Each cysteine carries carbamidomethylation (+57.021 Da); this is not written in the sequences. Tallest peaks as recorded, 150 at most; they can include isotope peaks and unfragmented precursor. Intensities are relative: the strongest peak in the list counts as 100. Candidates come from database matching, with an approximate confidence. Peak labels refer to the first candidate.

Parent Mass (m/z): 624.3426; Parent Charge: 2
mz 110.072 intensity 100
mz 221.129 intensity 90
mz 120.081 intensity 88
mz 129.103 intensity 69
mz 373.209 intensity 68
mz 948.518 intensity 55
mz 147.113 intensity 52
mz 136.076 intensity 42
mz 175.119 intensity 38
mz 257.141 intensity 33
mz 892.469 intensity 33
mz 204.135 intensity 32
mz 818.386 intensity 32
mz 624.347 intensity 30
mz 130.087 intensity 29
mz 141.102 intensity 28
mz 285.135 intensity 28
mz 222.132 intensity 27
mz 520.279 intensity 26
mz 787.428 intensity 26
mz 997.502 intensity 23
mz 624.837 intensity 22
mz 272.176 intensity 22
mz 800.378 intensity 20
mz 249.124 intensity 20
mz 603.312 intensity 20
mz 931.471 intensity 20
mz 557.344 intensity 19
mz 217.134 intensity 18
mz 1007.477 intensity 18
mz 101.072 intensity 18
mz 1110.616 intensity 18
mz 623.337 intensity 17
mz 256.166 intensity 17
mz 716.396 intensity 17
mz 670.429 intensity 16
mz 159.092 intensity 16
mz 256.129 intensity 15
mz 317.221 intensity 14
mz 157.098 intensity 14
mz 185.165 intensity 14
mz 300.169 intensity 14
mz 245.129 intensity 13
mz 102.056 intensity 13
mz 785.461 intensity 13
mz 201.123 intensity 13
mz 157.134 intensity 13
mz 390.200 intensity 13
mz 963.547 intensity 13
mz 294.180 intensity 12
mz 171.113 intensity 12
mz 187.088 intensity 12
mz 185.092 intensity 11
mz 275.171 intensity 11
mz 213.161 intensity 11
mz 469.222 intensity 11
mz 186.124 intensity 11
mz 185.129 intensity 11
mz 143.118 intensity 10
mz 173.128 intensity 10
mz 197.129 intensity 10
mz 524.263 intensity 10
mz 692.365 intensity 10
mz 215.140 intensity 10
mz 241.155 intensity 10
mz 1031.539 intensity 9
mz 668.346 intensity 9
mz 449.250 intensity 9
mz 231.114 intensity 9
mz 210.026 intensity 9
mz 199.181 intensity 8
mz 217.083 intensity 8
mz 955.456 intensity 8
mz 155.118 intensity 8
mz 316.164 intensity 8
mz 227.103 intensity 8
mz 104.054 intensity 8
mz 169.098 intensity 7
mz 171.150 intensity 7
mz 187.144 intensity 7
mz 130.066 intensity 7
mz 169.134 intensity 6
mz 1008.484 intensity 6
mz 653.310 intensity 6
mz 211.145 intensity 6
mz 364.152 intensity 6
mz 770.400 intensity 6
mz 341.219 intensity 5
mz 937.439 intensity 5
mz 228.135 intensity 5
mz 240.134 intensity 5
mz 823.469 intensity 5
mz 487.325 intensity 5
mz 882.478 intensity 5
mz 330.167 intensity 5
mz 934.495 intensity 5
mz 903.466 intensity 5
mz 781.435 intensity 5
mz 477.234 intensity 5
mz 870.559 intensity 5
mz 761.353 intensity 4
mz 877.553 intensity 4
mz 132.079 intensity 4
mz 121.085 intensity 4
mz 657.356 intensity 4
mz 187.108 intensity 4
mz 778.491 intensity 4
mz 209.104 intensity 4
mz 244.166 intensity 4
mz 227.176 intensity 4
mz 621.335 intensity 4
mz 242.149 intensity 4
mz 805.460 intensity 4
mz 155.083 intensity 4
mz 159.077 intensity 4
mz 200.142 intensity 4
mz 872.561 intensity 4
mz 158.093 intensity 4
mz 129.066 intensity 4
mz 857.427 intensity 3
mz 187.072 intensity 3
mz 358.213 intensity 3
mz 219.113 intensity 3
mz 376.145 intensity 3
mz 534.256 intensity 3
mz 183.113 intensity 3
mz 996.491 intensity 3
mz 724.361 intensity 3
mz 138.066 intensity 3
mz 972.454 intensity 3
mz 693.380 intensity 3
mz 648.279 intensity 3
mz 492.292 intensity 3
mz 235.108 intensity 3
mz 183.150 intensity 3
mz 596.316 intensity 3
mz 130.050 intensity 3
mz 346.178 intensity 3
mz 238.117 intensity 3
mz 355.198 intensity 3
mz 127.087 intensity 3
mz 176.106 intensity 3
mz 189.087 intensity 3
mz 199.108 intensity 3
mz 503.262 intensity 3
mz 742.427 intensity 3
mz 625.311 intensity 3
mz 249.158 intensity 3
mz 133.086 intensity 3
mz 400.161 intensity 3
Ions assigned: 147.11 is y1 | 204.14 is y2 | 317.22 is y3 | 487.33 is y5 | 244.17 is y5²⁺ | 963.55 is y9 | 1110.62 is y10 | 285.14 is b2 | 400.16 is b3 | 648.28 is b5 | 761.35 is b6 | 818.39 is b7 | 931.47 is b8 | 129.10 is y1-H2O | 130.09 is y1-NH3 | 186.12 is y2-H2O | 187.11 is y2-NH3 | 800.38 is b7-H2O | 257.14 is a2 | 624.35 is prec²⁺ | 341.22 is int(GLLG) | 364.15 is int(FDT) | 477.23 is int(DTFL) | 110.07 is imm. H | 120.08 is imm. F | 121.09 is imm. F 13C
Rank 1: HFDTFLGLLGK
Match probability: 99%
Mods: none
Elemental formula: C60H90N14O15
Calculated mass: 1246.6710 Da
Error: -0.3 ppm
Intensity explained: 32%
Bonds covered: 9 of 10
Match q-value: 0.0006
Protein match: Oxidoreductase, putative (Tb07.30D13.370, Q57TX8)
Protein positions: 229-239
Taxon: Trypanosoma brucei
Neutral mass: 1246.671 Da
Order taken from the database: T4-F5

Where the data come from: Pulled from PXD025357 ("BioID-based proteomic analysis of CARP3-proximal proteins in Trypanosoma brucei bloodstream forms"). The sample material stems from Trypanosoma brucei. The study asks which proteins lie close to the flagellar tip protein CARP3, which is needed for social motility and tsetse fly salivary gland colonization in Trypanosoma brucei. Recorded for this sample: material: cells; time: bloodstream form. Peptides were produced with trypsin as the protease. Instrument | Q Exactive. Fragments with a clear isotope pattern were recalculated as singly charged ions.